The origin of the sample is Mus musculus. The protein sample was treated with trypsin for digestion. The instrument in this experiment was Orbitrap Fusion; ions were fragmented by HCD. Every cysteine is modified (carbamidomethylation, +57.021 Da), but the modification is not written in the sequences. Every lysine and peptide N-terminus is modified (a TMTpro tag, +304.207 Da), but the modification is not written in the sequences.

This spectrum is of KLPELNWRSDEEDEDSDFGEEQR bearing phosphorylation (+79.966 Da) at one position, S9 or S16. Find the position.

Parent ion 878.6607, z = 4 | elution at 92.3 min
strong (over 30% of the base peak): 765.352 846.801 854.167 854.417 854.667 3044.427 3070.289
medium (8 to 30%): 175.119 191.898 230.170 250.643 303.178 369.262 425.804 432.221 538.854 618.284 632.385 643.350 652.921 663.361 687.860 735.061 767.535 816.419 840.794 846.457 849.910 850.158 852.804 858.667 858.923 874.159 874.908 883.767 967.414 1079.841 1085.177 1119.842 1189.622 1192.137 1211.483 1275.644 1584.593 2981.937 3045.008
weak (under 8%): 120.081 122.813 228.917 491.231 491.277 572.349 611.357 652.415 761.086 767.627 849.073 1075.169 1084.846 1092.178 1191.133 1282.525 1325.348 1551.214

The position is S9, as in KLPELNWRS[+79.9663]DEEDEDSDFGEEQR. The evidence from b10+++ at 643.350, y8 at 967.414 and y10 at 1211.483 fits S9 and not S16.

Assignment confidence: 0.99
Annotated peaks: 120.081 [imm F], 175.119 [y1], 303.178 [y2], 369.262 [b1++], 425.804 [b2++], 432.221 [y3], 538.854 [b4++], 618.284 [y5], 643.350 [b10+++], 652.415 [b6++], 652.921 [b6++ M+1], 765.352 [y6], 849.073 [b15+++], 854.167 [p-H3PO4++++], 854.417 [p-H3PO4++++ M+1], 854.667 [p-H3PO4++++ M+2], 874.159 [p-H2O++++], 967.414 [y8], 1211.483 [y10], 1282.525 [y21-H3PO4++], 1584.593 [y13]